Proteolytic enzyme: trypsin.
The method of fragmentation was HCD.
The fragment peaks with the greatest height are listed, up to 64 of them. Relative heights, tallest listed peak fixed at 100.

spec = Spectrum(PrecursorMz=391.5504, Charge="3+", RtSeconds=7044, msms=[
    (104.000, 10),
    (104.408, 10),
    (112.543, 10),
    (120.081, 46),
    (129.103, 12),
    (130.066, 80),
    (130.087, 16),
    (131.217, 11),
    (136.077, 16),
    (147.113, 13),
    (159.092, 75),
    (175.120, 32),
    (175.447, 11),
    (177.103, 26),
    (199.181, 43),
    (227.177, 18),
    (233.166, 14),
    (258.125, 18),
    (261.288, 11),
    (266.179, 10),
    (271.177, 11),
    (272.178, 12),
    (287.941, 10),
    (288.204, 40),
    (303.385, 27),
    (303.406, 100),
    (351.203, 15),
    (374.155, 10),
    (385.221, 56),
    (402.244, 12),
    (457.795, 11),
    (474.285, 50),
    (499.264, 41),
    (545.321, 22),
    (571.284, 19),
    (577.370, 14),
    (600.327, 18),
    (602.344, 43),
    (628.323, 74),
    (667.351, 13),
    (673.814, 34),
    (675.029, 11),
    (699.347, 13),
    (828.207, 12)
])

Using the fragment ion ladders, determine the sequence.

A neutral mass of 1171.629 Da follows from the precursor at m/z 391.5504 with charge 3+.

For the y series, read from the C-terminus and start from water plus a proton (19.018):
y1 175.120: +156.102 = R
y2 288.204: +113.084 = L/I
y3 474.285: +186.081 = W
y4 545.321: +71.036 = A
y5 602.344: +57.023 = G
From: last y ion; to: whole peptide (MH+); difference: 570.29 = a gap, left open

For the b series, read from the N-terminus and start from a proton (1.007):
b 385.221: +384.214 = a gap, left open
b 628.323: +243.102 = perhaps D + K, or D + Q, or E + N, or G + W (order unknown)

Across the two ladders, b 385.221 to the complement of y 602.344: 186.08 = W

What the steps support is <384.214>WGAWLR; they leave the rest open. Mass does not tell L from I, so L stands for either.

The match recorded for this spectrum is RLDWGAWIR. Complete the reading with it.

- RLD: calculated 384.212, observed 384.214
The peptide's calculated mass is 1171.625 Da.

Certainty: 0.99
Annotation:
175.120: y1+
288.204: y2+
474.285: y3+
545.321: y4+
602.344: y5+
385.221: b3+
628.323: b5+
271.177: y2-NH3+
600.327: a5+
159.092: Imm-W